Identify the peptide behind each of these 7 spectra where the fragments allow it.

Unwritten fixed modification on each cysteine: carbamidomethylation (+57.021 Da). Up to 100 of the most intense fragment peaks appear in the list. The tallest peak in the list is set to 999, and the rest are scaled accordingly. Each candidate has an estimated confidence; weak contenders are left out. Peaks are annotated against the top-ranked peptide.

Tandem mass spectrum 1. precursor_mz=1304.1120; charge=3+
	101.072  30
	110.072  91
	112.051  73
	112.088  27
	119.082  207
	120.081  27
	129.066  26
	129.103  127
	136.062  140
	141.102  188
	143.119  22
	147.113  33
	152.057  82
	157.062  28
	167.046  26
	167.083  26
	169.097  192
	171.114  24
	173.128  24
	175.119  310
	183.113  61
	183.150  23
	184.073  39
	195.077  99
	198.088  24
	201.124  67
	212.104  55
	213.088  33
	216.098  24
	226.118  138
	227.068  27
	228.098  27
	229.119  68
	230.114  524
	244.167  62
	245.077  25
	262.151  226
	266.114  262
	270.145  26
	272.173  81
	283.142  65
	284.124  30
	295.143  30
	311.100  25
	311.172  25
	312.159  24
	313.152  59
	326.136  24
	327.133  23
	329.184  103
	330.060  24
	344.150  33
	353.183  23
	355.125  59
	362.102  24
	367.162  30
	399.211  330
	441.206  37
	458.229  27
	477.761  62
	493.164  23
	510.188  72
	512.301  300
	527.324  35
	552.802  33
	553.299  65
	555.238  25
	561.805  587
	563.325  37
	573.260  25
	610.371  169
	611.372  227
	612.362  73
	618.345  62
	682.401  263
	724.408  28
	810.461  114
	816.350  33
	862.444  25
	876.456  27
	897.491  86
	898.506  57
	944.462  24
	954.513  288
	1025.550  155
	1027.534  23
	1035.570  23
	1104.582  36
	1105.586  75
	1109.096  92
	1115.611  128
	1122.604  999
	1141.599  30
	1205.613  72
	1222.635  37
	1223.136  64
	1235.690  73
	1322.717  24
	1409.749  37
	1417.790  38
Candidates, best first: unknown

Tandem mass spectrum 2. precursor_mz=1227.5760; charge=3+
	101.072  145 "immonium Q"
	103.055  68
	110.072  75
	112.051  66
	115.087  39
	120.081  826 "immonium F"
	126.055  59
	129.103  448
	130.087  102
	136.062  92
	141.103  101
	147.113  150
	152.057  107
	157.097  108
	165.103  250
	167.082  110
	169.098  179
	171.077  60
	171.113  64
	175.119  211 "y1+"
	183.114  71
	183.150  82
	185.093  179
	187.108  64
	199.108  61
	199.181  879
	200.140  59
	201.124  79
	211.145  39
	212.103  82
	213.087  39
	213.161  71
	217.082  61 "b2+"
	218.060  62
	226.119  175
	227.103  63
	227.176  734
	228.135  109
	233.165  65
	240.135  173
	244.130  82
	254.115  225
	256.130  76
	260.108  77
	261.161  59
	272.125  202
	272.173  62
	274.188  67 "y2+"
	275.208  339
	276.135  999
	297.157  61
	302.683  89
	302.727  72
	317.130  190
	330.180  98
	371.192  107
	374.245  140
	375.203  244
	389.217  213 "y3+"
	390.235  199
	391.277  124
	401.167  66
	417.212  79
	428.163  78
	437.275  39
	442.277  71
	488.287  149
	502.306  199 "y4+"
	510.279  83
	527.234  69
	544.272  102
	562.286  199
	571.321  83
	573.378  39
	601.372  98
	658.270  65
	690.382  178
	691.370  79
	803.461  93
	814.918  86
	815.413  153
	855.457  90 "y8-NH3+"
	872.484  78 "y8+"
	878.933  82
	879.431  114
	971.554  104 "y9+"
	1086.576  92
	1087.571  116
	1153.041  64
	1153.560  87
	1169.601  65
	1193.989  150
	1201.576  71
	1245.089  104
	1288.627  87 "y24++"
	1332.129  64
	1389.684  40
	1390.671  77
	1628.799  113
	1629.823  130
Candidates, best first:
  DTGYYDVYKQPFVETYSAGTGSLS[+79.9663]VNGKALDVR [speculative, 15%]
  DTGYYDVYKQPFVETYS[+79.9663]AGTGSLSVNGKALDVR [speculative, 15%]
  DTGYYDVYKQPFVETYSAGTGS[+79.9663]LSVNGKALDVR [speculative, 10%]
  DTGYYDVYKQPFVETYSAGT[+79.9663]GSLSVNGKALDVR [speculative, 5%]
  anything else [tentative, 55%]
These differ only in where the modification sits.

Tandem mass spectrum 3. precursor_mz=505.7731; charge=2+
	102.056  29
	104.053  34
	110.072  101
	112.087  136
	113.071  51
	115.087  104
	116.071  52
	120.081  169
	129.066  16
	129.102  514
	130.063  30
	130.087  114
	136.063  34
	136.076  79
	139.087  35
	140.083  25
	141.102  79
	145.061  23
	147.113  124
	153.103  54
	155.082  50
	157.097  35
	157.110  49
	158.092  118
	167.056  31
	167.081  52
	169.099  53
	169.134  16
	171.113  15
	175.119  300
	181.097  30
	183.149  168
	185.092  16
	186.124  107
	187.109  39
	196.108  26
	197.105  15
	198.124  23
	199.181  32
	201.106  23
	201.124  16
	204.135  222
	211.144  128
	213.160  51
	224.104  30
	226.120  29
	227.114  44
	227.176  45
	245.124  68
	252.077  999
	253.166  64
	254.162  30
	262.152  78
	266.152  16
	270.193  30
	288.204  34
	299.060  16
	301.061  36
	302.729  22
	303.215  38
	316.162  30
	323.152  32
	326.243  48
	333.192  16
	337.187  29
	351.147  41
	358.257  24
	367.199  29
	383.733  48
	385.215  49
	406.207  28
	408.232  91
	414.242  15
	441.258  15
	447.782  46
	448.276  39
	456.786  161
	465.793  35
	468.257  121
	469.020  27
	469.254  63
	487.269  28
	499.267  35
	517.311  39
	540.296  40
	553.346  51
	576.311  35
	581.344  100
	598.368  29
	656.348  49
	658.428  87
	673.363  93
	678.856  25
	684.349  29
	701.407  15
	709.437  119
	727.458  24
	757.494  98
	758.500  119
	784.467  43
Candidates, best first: no peptide assigned

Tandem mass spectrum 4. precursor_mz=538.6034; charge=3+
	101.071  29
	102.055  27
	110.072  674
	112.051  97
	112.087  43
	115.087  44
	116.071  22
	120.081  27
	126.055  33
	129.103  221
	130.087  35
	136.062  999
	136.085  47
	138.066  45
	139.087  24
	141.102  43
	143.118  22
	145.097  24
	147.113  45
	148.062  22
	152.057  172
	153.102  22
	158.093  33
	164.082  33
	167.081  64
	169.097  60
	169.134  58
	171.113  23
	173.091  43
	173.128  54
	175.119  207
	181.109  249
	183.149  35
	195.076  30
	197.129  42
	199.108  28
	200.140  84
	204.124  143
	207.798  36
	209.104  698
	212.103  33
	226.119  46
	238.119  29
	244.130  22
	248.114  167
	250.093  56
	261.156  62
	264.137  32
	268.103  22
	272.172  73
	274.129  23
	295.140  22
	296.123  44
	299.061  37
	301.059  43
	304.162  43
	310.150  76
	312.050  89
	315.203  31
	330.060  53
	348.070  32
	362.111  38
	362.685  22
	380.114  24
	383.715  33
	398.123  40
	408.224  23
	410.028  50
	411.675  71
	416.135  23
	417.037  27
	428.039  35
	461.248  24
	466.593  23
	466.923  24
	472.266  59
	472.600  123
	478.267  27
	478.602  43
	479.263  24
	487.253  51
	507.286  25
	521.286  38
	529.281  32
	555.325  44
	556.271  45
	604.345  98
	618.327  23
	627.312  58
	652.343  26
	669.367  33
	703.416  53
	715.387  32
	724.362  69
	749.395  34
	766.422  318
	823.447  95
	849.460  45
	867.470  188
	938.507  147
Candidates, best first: none found

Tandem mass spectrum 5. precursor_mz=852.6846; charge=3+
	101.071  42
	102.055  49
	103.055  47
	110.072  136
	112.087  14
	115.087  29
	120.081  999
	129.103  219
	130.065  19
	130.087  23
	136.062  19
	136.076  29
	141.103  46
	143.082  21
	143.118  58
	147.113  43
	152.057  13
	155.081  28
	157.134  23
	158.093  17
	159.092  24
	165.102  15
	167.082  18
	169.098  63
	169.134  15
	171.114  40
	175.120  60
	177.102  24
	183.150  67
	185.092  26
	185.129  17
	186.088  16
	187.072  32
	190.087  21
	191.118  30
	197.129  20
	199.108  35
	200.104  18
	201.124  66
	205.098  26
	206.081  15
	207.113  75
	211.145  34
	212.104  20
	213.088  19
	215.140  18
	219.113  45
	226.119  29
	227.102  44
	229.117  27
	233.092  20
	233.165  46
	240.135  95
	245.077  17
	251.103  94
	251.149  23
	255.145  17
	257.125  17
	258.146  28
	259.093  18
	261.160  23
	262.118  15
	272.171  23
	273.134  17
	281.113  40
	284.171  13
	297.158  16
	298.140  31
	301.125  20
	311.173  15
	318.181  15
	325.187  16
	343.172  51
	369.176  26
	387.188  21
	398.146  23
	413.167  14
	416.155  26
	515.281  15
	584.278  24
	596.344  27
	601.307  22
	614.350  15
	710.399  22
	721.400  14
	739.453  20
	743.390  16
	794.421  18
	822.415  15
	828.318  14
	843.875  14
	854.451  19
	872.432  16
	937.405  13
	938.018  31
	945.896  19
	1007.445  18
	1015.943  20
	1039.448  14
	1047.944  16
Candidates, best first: unknown

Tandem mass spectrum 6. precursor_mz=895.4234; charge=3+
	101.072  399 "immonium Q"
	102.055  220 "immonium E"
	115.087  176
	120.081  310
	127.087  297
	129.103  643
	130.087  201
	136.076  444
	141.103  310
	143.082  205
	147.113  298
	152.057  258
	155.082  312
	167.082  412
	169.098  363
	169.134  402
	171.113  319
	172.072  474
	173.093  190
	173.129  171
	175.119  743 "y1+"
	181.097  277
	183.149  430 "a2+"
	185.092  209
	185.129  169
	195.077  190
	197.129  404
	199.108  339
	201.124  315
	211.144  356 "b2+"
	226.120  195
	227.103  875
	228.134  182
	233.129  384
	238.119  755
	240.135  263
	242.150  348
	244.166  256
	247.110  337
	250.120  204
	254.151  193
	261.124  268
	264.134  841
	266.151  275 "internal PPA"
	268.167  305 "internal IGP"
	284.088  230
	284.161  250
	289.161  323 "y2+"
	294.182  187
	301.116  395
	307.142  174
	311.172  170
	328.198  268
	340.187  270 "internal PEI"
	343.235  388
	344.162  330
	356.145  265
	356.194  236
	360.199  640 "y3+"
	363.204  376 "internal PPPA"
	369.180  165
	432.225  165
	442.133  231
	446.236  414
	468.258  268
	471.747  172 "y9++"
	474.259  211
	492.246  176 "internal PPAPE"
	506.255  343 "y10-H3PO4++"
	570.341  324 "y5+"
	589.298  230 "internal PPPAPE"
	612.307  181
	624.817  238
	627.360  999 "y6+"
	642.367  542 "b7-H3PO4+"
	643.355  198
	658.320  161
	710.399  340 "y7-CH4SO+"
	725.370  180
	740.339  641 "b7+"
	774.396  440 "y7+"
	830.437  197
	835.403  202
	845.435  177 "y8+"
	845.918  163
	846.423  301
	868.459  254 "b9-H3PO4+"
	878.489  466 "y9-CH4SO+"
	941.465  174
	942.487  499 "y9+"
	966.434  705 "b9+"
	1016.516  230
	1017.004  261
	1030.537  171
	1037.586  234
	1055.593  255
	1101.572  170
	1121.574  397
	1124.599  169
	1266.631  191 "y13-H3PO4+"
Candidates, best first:
  LPS[+79.9663]PPPAPEIQIGPTS[+79.9663]PAM[+15.9949]GPIANR [good, 95%]
  LPS[+79.9663]PPPAPEIQIGPT[+79.9663]SPAM[+15.9949]GPIANR [speculative, 5%]
These differ only in where the modification sits.
Mods: phosphorylation on S3, phosphorylation on S16 and oxidation on M19
Calculated monoisotopic mass: 2683.2482 Da
Error: +0.1 ppm
Backbone bonds with an ion: 11 of 24

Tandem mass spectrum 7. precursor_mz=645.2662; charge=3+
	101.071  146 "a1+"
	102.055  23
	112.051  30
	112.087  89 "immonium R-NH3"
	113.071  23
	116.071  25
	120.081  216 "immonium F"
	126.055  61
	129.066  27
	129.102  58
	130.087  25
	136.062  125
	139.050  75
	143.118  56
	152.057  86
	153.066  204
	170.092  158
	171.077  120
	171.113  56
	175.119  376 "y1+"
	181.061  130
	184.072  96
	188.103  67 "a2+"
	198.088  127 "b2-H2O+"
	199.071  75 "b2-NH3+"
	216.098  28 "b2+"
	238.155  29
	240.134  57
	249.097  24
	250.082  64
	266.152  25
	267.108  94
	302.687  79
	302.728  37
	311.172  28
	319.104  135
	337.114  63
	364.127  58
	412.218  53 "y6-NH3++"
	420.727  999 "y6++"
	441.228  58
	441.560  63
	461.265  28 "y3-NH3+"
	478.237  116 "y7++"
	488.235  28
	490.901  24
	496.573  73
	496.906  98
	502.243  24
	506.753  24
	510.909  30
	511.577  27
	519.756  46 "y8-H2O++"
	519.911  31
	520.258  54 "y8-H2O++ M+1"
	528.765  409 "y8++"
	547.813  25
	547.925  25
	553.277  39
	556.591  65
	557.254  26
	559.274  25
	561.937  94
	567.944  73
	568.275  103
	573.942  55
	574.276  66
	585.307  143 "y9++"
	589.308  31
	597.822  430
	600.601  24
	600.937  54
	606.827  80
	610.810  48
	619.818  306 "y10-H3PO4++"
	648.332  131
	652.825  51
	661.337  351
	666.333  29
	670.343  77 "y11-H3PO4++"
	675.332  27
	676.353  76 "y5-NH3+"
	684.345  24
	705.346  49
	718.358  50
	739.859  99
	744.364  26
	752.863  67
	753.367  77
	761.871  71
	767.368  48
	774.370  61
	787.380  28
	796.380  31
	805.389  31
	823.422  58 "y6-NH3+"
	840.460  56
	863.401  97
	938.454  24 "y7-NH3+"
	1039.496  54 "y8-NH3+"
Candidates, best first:
  QSS[+79.9663]NTS[+79.9663]LTDFNTFRR [good, 90%]
Mods: phosphorylation on S3 and phosphorylation on S6
Calculated monoisotopic mass: 1932.7768 Da
Error: -0.0 ppm
Backbone bonds with an ion: 6 of 14

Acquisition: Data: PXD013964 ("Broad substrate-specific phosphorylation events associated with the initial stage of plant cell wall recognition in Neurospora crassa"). This sample is of Neurospora crassa origin. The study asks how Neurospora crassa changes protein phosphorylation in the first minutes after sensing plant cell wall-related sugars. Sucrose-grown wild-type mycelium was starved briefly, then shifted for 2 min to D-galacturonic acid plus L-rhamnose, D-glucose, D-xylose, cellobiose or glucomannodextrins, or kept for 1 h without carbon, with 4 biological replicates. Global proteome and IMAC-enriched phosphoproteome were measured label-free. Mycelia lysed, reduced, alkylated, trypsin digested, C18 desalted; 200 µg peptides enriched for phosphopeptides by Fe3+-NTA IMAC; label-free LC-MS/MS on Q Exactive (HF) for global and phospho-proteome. Protease for the digest: trypsin.